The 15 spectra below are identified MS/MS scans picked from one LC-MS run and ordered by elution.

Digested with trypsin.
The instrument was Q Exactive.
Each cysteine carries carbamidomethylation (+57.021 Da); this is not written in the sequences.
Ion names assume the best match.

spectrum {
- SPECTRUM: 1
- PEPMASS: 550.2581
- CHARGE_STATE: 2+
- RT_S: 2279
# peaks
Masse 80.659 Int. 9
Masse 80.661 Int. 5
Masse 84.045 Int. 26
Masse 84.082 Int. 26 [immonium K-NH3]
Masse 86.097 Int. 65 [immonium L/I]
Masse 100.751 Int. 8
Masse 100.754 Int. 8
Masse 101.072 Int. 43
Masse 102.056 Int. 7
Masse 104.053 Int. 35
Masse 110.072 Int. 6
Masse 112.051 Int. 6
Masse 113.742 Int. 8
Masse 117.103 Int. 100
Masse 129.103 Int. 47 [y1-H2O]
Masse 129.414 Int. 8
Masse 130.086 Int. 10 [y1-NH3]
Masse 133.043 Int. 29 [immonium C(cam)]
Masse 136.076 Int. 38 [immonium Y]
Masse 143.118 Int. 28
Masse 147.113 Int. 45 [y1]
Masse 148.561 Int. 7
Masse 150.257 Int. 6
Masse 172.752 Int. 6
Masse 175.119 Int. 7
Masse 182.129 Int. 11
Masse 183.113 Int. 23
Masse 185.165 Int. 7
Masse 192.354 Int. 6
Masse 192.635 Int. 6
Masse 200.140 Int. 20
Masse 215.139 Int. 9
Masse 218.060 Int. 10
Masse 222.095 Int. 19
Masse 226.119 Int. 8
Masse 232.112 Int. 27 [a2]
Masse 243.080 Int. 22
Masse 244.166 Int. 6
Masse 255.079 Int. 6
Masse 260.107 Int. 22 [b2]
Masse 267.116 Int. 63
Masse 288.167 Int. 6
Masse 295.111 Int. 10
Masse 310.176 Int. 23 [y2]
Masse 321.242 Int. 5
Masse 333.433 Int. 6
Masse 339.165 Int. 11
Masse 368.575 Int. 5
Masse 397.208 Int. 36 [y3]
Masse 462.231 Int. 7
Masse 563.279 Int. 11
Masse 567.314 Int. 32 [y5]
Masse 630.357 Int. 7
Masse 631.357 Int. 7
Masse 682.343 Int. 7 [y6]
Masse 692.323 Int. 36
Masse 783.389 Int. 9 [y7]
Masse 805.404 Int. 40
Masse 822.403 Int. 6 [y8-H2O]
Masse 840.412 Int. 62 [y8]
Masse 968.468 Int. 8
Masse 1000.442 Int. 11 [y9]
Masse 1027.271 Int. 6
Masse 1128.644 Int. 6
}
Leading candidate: VCGTDGISYK
Estimated probability: 99%
Alternative assignments: none close

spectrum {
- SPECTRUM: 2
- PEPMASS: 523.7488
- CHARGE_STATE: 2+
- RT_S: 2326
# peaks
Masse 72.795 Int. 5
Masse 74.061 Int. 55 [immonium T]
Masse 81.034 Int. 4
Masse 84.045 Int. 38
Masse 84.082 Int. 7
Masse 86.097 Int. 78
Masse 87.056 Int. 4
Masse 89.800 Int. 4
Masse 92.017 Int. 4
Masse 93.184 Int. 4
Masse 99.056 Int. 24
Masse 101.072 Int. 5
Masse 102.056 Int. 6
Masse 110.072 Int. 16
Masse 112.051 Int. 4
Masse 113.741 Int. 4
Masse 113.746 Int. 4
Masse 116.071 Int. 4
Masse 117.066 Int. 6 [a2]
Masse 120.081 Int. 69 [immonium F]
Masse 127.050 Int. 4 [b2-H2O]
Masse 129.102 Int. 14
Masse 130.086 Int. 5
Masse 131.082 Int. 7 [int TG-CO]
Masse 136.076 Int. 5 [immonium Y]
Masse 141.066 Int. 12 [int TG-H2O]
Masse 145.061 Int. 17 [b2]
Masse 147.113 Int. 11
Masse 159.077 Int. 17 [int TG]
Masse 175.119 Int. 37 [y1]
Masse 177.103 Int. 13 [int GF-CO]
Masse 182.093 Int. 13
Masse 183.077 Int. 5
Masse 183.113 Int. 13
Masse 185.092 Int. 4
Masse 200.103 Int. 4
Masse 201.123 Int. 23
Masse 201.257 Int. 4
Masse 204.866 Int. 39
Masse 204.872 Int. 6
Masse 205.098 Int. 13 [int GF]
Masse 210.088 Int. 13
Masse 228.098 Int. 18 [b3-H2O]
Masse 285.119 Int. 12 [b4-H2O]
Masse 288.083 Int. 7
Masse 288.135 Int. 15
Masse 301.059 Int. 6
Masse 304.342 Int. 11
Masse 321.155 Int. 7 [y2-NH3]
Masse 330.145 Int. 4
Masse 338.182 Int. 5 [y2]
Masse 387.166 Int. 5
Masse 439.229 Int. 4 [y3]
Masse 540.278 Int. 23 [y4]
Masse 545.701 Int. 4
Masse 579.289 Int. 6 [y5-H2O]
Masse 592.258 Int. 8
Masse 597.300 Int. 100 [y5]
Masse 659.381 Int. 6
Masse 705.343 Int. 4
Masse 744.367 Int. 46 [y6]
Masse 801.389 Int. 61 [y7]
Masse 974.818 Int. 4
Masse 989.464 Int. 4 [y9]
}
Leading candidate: GSTGFGTTYR
Estimated probability: 99%
Alternative assignments: none close

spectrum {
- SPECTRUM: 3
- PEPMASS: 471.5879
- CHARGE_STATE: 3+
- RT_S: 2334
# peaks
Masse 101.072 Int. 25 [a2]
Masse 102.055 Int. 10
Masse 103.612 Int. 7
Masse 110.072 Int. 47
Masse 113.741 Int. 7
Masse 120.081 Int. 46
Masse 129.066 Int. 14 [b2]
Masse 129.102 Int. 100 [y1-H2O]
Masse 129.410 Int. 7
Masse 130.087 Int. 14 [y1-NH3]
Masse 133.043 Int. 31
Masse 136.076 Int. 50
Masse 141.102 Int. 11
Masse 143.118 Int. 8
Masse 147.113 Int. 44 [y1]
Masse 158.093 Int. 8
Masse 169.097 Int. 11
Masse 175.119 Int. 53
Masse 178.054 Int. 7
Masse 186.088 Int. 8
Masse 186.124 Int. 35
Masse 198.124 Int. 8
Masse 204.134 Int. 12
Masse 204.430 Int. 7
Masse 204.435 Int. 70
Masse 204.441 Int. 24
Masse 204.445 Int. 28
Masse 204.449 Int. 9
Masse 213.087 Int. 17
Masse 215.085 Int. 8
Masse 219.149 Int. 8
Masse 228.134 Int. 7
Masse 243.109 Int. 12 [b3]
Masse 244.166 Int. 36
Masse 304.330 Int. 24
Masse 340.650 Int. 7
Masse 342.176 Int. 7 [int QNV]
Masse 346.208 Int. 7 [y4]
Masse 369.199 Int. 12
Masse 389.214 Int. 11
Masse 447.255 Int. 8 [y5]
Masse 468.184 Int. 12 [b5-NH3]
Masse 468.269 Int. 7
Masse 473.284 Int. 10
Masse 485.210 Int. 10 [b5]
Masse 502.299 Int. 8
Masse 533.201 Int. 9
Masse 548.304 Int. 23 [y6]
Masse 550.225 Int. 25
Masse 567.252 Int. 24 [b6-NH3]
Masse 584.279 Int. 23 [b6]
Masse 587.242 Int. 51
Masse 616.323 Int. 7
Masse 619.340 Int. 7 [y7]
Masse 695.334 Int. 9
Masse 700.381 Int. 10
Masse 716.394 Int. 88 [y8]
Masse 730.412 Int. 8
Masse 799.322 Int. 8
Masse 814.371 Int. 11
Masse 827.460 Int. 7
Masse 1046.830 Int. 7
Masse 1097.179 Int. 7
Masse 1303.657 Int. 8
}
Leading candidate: GANQNVIPATTGAAK
Estimated probability: 99%
Alternative assignments: none close

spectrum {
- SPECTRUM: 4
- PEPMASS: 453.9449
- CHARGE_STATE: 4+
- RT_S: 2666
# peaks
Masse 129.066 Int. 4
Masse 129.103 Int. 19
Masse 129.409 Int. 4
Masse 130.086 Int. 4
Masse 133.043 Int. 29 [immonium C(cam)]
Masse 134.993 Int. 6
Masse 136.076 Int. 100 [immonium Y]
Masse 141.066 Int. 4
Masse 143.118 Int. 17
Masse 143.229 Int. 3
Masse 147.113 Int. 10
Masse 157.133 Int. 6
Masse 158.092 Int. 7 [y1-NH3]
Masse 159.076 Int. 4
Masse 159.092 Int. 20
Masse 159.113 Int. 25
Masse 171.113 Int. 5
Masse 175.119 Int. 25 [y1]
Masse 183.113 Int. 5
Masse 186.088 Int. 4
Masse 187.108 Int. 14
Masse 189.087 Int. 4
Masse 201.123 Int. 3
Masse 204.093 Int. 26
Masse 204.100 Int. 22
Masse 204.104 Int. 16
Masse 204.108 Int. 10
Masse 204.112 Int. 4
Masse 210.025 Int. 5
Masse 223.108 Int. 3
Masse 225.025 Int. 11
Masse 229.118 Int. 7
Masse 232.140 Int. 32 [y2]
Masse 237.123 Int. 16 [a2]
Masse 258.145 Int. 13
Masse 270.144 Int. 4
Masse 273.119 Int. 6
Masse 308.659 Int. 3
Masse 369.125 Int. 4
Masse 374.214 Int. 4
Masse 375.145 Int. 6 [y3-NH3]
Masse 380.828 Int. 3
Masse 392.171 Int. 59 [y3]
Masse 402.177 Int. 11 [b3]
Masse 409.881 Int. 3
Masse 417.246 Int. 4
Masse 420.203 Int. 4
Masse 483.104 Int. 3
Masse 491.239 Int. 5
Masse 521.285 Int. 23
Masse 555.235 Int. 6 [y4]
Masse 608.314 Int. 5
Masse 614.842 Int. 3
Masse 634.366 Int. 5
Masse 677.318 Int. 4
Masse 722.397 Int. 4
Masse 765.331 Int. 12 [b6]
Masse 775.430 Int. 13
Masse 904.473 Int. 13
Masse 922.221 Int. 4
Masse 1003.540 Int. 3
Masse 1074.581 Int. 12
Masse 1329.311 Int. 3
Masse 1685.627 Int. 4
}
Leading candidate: TYHPEHFVCSYCGR
Estimated probability: 90%
Alternative assignments: none close

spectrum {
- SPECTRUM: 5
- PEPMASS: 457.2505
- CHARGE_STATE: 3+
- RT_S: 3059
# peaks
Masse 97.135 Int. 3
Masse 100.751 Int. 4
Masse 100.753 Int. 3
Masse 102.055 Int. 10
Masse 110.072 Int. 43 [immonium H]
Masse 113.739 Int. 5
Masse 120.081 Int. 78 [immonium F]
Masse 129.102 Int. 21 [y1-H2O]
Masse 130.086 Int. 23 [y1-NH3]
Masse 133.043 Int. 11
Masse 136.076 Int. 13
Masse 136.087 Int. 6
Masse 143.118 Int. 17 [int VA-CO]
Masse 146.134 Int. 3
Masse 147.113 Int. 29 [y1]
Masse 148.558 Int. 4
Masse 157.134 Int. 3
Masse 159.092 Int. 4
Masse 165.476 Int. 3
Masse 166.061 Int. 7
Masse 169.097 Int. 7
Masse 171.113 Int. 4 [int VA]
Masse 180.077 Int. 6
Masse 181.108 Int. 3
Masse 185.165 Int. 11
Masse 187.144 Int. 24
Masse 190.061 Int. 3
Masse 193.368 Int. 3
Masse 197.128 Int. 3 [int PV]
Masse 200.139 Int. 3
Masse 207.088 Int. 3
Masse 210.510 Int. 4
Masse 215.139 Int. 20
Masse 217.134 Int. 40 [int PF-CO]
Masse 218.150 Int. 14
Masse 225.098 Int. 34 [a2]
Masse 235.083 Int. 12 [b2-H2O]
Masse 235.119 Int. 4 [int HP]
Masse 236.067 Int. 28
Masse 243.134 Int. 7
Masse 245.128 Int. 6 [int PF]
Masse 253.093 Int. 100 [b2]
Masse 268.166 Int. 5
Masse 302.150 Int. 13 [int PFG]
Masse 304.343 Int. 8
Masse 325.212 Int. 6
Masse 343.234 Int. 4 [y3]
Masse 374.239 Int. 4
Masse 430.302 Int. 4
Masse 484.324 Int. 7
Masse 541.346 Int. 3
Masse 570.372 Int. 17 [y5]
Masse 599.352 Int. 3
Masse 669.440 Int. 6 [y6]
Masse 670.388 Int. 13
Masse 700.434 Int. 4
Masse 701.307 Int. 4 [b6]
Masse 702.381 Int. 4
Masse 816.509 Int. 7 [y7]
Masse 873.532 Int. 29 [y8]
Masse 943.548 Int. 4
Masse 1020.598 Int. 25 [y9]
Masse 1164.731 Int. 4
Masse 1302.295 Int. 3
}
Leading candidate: DHPFGFVARPVK
Estimated probability: 99%
Alternative assignments: none close

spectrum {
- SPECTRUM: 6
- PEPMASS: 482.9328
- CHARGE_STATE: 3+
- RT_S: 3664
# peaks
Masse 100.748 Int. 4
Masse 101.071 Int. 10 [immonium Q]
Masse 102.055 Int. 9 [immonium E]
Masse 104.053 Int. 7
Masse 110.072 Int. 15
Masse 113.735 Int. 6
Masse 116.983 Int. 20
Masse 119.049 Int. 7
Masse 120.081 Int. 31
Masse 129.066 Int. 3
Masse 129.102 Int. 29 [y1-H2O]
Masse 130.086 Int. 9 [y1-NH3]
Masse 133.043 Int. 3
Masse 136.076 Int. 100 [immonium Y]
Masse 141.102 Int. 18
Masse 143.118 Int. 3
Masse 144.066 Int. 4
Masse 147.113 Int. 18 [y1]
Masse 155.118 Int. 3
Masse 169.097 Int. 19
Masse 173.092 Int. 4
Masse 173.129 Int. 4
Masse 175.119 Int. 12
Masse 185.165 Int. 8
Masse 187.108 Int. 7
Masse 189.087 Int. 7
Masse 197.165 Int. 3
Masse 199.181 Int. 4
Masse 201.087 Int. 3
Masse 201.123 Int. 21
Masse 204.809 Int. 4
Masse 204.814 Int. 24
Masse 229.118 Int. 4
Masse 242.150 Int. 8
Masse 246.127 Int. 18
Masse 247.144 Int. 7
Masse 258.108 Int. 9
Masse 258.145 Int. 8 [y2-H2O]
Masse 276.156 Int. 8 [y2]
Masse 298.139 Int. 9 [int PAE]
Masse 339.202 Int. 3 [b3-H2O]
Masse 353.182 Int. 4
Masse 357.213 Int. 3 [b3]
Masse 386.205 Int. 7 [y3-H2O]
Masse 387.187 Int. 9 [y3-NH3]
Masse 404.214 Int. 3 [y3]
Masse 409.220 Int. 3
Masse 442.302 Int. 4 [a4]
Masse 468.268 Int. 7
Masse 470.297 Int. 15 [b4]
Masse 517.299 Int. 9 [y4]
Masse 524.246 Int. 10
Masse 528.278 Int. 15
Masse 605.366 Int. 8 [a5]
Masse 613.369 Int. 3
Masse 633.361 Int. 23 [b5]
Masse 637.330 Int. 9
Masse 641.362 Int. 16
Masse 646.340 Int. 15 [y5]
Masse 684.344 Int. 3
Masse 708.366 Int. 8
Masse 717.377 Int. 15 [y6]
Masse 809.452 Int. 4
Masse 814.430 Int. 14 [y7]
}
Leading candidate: KLDLYPAELQEK
Estimated probability: 99%
Alternative assignments: none close

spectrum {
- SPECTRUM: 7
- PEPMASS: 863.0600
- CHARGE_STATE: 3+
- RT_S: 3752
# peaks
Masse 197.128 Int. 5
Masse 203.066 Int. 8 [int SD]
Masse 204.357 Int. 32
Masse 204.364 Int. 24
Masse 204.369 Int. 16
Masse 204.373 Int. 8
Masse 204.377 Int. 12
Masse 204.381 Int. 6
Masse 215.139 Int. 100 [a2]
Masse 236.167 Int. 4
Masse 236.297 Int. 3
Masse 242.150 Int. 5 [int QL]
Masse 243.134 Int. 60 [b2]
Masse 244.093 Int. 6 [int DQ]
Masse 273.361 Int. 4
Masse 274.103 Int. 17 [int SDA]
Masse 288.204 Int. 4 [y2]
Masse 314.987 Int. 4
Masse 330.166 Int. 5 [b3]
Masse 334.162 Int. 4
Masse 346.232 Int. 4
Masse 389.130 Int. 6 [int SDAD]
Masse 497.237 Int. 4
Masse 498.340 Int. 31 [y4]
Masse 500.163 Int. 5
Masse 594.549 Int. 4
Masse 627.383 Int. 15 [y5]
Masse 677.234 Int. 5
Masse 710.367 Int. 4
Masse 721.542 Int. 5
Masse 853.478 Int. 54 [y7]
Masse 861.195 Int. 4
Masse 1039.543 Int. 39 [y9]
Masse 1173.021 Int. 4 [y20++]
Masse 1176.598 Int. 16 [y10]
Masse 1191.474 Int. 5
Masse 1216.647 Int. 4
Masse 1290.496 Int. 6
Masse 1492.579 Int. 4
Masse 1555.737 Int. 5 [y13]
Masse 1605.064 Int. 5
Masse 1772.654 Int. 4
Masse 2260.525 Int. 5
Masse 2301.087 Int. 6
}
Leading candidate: LESDADQLCSEYHGEPEEPIIR
Estimated probability: 90%
Alternative assignments: none close

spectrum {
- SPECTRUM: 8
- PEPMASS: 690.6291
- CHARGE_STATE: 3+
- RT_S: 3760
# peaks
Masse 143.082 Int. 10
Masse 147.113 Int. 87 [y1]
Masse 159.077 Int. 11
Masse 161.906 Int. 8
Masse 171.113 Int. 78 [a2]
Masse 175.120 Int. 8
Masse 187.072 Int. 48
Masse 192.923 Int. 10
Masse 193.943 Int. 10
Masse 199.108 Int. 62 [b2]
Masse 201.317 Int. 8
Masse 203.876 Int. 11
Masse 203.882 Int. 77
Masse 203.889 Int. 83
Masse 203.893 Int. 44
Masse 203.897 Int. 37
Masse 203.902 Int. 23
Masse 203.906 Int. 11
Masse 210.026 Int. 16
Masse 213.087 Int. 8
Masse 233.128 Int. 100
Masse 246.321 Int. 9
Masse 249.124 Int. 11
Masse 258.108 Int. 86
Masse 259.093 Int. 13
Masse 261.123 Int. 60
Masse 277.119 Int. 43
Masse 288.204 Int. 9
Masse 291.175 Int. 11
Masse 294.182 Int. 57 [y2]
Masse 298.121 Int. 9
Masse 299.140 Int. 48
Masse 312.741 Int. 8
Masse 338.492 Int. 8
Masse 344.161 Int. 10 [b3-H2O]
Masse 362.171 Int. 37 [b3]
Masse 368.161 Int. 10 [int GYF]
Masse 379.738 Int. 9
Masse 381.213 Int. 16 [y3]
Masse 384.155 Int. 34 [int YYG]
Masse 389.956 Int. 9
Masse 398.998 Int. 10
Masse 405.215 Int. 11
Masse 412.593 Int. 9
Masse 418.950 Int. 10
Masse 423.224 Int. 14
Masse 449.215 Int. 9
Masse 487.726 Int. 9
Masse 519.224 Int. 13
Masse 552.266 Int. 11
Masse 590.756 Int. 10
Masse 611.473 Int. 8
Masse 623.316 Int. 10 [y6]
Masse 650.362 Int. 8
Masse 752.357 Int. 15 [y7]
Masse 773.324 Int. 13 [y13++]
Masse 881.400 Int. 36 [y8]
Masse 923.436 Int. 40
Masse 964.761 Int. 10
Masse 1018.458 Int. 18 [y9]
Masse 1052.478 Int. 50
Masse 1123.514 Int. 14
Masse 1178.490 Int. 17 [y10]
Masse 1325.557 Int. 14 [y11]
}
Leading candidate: TPYYGYFCHEENGASFK
Estimated probability: 99%
Alternative assignments: none close

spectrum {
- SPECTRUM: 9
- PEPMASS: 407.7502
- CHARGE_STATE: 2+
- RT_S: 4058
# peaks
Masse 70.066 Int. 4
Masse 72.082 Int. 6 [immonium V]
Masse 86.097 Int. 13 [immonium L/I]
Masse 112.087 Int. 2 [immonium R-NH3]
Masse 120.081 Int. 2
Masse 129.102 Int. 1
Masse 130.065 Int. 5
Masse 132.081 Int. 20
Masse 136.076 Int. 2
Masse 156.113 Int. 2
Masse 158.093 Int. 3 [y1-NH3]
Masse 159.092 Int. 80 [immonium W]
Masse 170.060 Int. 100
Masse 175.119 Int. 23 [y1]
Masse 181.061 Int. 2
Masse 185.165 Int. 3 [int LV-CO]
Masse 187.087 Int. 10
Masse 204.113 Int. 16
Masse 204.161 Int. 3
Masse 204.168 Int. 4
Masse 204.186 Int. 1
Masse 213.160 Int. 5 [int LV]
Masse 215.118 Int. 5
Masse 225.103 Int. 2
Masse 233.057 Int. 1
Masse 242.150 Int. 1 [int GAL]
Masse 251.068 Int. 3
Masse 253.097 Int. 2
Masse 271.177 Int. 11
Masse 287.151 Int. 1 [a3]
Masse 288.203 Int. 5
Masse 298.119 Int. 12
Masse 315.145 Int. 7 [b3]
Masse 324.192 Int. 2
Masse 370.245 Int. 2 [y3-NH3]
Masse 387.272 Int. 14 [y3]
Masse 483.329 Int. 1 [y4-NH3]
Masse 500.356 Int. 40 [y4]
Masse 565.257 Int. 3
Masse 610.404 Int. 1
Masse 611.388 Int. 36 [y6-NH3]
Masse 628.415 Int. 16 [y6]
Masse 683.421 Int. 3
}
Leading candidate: WGALLVR
Estimated probability: 85%
Alternative assignments: WGALVLR, 10%

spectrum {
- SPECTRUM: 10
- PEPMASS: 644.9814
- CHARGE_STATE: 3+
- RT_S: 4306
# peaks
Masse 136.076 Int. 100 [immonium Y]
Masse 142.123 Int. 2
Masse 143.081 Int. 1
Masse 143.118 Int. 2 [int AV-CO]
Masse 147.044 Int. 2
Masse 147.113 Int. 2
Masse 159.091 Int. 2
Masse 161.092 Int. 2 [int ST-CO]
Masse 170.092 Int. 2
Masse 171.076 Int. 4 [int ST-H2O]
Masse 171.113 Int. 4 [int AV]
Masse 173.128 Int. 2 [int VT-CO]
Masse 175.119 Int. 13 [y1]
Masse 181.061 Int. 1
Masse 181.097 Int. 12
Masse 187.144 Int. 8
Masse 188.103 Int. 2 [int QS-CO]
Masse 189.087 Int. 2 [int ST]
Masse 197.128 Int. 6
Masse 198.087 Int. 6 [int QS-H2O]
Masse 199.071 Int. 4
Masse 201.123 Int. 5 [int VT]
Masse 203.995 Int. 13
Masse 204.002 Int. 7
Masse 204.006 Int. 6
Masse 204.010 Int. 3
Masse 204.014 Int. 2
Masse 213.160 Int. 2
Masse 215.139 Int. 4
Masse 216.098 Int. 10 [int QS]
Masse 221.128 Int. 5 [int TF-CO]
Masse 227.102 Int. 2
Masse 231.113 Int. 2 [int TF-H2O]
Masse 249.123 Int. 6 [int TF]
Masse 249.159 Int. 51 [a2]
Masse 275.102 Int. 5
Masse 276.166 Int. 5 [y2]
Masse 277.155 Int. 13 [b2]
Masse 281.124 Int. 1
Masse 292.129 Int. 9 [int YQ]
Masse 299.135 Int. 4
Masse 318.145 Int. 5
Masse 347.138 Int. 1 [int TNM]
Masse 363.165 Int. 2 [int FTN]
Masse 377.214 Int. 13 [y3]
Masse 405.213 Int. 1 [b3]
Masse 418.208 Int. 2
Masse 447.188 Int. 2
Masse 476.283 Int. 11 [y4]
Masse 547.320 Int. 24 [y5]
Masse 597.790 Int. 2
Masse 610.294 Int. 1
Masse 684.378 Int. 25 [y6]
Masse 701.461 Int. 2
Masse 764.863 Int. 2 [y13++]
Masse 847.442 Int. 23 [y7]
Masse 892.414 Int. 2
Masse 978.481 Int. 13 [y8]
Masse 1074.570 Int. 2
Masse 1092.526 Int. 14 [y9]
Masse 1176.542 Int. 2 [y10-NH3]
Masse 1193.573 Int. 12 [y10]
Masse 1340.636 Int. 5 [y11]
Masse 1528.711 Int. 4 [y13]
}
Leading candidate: IYQSTFTNMYHAVTTR
Estimated probability: 99%
Alternative assignments: none close

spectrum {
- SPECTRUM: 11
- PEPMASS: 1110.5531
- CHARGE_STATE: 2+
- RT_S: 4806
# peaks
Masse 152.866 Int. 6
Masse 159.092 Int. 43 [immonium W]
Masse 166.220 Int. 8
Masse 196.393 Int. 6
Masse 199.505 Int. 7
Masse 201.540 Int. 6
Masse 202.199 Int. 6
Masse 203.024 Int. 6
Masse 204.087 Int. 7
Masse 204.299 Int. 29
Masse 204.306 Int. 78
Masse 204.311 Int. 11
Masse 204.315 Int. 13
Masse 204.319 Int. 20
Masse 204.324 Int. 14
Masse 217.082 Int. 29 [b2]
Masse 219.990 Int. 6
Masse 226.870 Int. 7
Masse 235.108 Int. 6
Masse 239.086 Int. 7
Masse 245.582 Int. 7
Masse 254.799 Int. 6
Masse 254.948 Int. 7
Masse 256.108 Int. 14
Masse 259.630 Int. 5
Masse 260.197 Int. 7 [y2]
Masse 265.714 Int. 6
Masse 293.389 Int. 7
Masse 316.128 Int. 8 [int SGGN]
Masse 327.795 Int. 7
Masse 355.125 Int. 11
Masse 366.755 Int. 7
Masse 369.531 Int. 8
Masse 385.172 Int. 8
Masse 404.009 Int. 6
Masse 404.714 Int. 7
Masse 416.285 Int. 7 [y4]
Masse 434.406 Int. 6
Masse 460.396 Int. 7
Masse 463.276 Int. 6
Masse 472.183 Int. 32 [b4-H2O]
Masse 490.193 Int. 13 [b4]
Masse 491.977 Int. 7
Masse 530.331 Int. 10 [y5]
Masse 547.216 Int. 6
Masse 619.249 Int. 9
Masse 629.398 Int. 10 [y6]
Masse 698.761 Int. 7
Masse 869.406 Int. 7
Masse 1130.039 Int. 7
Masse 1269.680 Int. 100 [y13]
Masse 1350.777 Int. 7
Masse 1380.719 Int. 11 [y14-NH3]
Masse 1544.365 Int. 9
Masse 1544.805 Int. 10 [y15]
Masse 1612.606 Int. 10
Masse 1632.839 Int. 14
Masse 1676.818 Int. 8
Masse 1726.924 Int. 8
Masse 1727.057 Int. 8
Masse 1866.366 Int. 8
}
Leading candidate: SEWSVSFQPSGGNVEVNGVLK
Estimated probability: 90%
Alternative assignments: none close

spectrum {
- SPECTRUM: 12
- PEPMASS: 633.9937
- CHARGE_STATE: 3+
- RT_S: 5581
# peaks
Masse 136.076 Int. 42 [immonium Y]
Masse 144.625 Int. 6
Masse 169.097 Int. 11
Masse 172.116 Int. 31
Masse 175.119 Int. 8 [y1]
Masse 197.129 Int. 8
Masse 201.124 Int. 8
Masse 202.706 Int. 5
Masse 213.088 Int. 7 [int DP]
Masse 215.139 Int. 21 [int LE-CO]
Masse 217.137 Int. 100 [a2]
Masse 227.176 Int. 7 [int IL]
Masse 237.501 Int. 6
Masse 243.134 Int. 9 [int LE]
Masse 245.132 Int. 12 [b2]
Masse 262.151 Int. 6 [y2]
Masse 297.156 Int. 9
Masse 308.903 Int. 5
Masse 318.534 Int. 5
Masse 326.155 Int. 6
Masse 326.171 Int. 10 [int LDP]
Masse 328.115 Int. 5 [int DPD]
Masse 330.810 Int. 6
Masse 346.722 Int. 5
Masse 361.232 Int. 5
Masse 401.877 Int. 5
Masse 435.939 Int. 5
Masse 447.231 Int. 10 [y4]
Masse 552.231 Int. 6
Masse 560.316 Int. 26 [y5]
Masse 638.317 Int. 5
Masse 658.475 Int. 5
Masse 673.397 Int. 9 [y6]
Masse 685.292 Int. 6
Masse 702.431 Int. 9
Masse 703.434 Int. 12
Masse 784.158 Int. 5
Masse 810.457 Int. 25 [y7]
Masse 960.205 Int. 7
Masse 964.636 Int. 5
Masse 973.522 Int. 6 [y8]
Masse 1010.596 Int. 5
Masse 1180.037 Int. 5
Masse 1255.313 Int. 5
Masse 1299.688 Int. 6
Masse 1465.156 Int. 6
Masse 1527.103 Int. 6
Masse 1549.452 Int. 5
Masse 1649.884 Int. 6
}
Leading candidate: MLELDPDLYHILANSR
Estimated probability: 99%
Alternative assignments: none close

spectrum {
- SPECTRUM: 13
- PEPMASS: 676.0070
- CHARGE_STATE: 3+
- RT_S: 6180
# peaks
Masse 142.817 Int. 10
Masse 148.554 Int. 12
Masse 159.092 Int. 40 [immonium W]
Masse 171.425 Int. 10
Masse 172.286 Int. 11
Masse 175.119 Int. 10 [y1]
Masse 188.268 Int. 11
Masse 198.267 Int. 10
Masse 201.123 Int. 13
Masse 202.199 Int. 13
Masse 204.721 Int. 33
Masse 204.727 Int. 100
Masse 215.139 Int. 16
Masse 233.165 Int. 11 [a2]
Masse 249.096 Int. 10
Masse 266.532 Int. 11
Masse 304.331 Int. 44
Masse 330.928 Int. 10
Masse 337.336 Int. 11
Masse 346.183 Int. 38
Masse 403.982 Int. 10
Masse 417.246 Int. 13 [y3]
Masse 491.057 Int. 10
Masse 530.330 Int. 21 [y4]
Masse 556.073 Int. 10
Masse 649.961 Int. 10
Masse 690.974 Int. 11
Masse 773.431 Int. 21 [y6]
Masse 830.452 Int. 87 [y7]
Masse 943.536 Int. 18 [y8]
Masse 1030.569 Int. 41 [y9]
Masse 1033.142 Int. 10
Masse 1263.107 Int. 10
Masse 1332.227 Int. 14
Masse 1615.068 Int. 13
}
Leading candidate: LFNSGSQDFSLGGWLLER
Estimated probability: 90%
Alternative assignments: none close

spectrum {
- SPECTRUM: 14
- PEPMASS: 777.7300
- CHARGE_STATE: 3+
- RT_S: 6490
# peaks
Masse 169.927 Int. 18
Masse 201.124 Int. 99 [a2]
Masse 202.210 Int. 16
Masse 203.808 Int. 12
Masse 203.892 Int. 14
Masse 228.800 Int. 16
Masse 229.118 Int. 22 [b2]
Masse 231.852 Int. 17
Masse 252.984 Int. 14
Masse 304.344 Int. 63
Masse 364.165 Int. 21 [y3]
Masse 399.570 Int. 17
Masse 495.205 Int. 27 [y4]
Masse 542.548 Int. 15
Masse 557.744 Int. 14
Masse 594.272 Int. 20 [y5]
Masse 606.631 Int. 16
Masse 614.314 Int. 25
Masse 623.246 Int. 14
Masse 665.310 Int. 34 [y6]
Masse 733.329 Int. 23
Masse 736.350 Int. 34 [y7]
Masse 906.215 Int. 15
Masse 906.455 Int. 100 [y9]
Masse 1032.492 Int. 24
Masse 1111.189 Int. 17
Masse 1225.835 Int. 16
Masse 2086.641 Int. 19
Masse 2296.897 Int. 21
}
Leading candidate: VEPGSTTAVWGLGAVGLAAVMGCK
Estimated probability: 90%
Alternative assignments: none close

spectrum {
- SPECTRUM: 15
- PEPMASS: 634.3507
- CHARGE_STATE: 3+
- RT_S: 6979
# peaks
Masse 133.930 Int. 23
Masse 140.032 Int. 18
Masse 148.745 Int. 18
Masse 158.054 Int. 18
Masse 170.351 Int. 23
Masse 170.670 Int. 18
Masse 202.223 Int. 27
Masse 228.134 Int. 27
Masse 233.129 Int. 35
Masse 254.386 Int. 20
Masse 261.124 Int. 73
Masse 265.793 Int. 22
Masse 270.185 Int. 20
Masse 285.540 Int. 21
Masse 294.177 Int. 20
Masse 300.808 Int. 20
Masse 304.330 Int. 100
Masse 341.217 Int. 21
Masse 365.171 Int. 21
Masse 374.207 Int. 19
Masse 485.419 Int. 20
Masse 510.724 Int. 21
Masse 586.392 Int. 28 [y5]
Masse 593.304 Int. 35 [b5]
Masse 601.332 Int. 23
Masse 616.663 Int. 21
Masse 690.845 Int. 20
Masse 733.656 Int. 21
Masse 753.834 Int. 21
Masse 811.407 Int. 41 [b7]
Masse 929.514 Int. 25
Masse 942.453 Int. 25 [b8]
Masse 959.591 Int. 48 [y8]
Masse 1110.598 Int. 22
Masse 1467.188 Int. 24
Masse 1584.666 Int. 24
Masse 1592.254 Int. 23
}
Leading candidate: HNLIDFAMPYIVQVLK
Estimated probability: 90%
Alternative assignments: none close